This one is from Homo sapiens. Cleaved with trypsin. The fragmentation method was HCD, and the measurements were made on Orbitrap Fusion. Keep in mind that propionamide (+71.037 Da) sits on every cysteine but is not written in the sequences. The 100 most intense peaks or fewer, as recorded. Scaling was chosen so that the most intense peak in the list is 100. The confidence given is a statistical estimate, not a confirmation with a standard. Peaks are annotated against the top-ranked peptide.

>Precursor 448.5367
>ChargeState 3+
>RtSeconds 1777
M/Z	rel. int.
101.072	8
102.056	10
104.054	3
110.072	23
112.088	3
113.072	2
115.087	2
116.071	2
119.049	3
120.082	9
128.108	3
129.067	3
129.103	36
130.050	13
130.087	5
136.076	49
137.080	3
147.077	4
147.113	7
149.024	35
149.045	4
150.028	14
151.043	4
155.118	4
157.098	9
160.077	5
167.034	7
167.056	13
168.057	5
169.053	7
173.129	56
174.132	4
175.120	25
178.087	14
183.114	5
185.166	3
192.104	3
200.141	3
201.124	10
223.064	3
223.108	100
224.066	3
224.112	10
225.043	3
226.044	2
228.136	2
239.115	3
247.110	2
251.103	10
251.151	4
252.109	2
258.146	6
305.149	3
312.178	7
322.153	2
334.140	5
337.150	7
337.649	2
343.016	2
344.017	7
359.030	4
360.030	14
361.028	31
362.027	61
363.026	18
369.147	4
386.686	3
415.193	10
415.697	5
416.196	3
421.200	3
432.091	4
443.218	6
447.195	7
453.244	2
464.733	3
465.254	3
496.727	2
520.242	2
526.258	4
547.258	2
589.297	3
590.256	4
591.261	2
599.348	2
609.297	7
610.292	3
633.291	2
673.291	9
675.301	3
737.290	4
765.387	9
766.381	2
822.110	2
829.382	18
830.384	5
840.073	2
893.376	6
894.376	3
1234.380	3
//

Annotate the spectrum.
{"104.054": "imm(M)", "110.072": "imm(H)", "112.088": "imm(R-17)", "136.076": "imm(Y)", "137.080": "imm(Y) 13C", "175.120": "y1", "223.108": "a2", "224.112": "a2 13C", "251.103": "b2", "258.146": "internal TVG", "312.178": "y2", "334.140": "b3-18", "337.150": "y5-64^2", "337.649": "y5-64^2 13C", "369.147": "y5^2", "443.218": "y3", "496.727": "y8^2", "526.258": "y4-64", "547.258": "y9^2", "589.297": "b6-18", "590.256": "y4", "591.261": "y4 13C", "673.291": "y5-64", "737.290": "y5", "829.382": "y7-64", "830.384": "y7-64 13C", "893.376": "y7", "894.376": "y7 13C"}

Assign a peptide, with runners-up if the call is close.
SYTVGVM(+15.99)M(+15.99)MHR
How sure: near certain, 98%